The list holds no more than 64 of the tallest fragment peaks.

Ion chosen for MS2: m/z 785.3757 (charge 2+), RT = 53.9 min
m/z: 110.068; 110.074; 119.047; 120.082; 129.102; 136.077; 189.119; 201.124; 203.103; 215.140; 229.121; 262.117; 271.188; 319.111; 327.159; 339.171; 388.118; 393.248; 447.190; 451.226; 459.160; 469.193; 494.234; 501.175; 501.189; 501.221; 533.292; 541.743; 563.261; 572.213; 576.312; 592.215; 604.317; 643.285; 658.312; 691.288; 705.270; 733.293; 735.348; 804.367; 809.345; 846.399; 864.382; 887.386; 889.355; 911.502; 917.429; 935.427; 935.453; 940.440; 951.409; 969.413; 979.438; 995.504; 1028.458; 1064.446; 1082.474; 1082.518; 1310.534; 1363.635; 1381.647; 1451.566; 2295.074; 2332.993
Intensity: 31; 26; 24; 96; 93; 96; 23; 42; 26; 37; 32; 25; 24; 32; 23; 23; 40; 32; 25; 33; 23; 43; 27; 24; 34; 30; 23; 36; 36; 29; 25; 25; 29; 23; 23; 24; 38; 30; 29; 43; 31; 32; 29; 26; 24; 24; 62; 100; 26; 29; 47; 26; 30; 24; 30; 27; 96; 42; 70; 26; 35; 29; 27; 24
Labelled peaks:
imm(Y) 136.08
y2 189.12
b2 215.14
internal EAM[Oxidation]V 447.19
b6 735.35
b7-H2O 846.40
b7 864.38
b8-H2O 917.43
b8 935.43
b9-H2O 1064.45
b9 1082.47
b11 1310.53
b12-H2O 1363.64
b12 1381.65
Interpretation: ITIYDEEAM[Oxidation]VEAVA
Estimated confidence: firm
Calculated mass: 1568.7280 Da | Cleavages seen: 7 of 13 | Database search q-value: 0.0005 | From protein: Pro-cathepsin H (CTSH, P09668) | Residues: 231-244 | Neutral mass: 1568.737 Da

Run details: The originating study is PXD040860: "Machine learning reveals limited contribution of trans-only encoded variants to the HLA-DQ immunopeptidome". The sample originates from Homo sapiens. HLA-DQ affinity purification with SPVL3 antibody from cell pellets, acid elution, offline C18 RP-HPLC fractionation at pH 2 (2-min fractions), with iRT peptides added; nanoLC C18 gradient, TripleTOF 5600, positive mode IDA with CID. Sample conditions: run type: fraction series; strain: IHW09090; material: HLA-homozygous B lymphoblastoid cells; medium: RPMI with 15% fetal bovine serum and sodium pyruvate; extract: HLA-DQ-bound peptides (SPVL3 antibody affinity eluate); fraction: RP-HPLC fraction 25. Measurement was carried out with no protease digestion. Spectra from TripleTOF 5600.